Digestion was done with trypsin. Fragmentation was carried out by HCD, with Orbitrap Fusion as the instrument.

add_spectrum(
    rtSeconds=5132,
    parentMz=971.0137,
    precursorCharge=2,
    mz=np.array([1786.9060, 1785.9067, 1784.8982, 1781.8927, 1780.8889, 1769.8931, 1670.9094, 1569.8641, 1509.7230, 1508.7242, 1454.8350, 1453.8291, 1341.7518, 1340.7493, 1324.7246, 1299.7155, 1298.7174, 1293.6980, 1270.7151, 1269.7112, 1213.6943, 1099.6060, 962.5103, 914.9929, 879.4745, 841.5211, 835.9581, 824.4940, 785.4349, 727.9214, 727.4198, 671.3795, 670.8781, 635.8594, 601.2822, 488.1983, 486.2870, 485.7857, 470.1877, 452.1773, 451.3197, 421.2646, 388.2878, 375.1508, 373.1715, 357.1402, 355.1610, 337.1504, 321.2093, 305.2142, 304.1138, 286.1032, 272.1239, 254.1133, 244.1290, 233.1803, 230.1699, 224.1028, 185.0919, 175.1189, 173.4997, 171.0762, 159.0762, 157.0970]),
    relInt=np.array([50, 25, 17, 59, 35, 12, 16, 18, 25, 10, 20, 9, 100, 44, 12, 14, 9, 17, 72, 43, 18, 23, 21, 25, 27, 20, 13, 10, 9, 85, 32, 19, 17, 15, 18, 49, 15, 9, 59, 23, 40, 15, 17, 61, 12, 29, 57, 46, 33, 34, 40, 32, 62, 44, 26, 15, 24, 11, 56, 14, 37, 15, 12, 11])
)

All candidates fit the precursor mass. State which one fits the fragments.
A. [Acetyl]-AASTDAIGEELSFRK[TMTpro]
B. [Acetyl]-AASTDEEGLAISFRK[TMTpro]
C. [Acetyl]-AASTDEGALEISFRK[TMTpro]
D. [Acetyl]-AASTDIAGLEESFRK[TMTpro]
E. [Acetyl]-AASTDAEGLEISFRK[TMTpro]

D fits best. Totals of matched b and y ions: 9 for A, 8 for B, 8 for C, 13 for D and 8 for E.

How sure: 99%
Labelled peaks: 272.1239 -> b3 | 375.1508 -> int. ASTD | 470.1877 -> b5-H2O | 355.1610 -> b4-H2O | 185.0919 -> b2 | 488.1983 -> b5 | 254.1133 -> b3-H2O | 1340.7493 -> y9 | 1269.7112 -> y8 | 451.3197 -> y1 | 304.1138 -> int. STD | 305.2142 -> cleaved tag | 727.4198 -> y10^2 | 286.1032 -> int. STD-H2O | 244.1290 -> a3 | 1099.6060 -> y6 | 962.5103 -> prec-NH3^2 | 841.5211 -> y4 | 671.3795 -> y9^2 isotope | 601.2822 -> b6 | 670.8781 -> y9^2 | 373.1715 -> b4 | 157.0970 -> a2 | 824.4940 -> y4-NH3 | 1453.8291 -> y10